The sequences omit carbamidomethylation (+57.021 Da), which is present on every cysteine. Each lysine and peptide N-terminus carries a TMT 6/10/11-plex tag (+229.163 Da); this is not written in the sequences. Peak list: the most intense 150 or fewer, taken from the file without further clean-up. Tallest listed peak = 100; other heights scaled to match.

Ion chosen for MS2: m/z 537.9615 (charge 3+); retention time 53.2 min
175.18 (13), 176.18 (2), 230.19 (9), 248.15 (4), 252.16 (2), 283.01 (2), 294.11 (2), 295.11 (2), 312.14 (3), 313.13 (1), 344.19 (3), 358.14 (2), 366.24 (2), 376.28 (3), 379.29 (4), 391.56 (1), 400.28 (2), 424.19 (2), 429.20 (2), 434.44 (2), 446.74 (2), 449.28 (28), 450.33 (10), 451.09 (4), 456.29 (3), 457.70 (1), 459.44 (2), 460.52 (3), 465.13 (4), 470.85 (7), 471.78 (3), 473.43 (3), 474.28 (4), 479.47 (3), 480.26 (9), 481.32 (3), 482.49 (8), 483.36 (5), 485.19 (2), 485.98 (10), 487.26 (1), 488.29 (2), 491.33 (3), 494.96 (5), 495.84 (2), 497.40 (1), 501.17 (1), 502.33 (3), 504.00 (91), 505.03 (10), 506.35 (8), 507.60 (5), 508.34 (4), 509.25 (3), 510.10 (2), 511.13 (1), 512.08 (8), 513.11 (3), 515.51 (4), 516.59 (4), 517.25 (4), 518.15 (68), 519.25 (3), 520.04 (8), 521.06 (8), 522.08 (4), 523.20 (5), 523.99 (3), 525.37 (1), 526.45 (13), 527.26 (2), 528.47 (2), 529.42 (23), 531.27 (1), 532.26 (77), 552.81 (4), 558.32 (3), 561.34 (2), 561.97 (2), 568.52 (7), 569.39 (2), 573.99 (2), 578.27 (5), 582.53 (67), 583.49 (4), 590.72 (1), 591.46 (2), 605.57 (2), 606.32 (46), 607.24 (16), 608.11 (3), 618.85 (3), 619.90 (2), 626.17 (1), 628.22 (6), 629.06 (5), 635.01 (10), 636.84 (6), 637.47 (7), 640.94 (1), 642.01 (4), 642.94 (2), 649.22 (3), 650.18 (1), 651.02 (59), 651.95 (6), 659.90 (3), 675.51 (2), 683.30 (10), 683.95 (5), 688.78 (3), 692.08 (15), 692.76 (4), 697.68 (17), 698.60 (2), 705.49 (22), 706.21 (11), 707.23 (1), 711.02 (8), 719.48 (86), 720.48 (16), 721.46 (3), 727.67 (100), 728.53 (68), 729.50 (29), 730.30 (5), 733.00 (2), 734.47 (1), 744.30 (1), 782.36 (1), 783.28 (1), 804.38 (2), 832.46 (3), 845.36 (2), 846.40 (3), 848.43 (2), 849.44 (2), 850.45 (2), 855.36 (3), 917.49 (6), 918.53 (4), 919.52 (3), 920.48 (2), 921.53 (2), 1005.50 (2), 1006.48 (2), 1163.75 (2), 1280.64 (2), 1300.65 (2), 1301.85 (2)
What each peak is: 175.18 -> y1, 312.14 -> y2, 344.19 -> b1, 449.28 -> y3, 450.33 -> y3 isotope, 480.26 -> b8^3, 482.49 -> b4^2, 491.33 -> b2, 504.00 -> y6^2, 518.15 -> b5^2, 532.26 -> precursor-H2O^3, 582.53 -> b6^2, 606.32 -> b3, 607.24 -> b3 isotope, 635.01 -> y8^2, 649.22 -> y5, 650.18 -> y5 isotope, 651.02 -> b7^2, 719.48 -> b8^2, 1006.48 -> y6, 1163.75 -> b6, 1300.65 -> b7, 1301.85 -> b7 isotope
Ranking:
1) NFDKAEHHR (99%)
Modified residues: only the fixed ones
Chemical formula: C65[13C]8H112N20[15N]2O19
Error: -3.5 ppm
Observed mass: 1610.863 Da
Cleavage: one end was not made by the enzyme
Stretches of unproven order: none

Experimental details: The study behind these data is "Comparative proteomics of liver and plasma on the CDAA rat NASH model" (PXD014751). Sample from Rattus norvegicus. Conditions of this sample: strain: Han Wistar (RjHan:WI); time: 12 weeks on diet; diet: CDAA and CSAA animals mixed in one TMT plex. Protease for the digest: trypsin. Which instrument and fragmentation? Orbitrap Fusion Lumos and CID. The fragment scans are low resolution (about ±0.5 m/z).